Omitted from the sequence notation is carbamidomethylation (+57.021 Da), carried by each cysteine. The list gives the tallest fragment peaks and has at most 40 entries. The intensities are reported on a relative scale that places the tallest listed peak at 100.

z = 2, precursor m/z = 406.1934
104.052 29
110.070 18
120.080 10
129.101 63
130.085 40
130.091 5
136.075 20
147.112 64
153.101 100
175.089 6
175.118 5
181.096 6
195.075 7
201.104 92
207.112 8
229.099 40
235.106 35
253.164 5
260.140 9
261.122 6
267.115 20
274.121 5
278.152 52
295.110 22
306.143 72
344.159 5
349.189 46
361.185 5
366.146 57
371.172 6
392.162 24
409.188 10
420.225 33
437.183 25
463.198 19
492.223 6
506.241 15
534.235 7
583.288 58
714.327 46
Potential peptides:
1. PMYAAMK (prob. 99%)
Elemental formula: C36H58N8O9S2
Share of listed intensity explained: 82%
Bond coverage: 6 of 6
From protein: DUF541 domain-containing protein (Fjoh_4501, A5FBC4)
Species: Flavobacterium johnsoniae
Neutral mass: 810.372 Da
Order not shown by the fragments: none
Assigned peaks:
104.052 → immonium M
129.101 → y1-18
130.085 → y1-17
136.075 → immonium Y
147.112 → y1
201.104 → a2
207.112 → YA-28 internal
229.099 → b2
235.106 → YA internal
260.140 → y2-18
261.122 → y2-17
267.115 → MY-28 internal
274.121 → AAM internal
278.152 → y2
295.110 → MY internal
306.143 → YAA internal
349.189 → y3
366.146 → MYA internal
392.162 → b3
420.225 → y4
437.183 → MYAA internal
463.198 → b4
506.241 → a5
534.235 → b5
583.288 → y5
714.327 → y6

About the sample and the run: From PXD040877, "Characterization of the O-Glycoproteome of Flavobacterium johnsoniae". Organism of origin: Flavobacterium johnsoniae UW101. Conditions of this sample: strain: UW101; material: soluble fraction; extract: SDS-PAGE gel bands, trypsin digest. Proteins were proteolysed with trypsin. Note that the instrument was Orbitrap Fusion Lumos.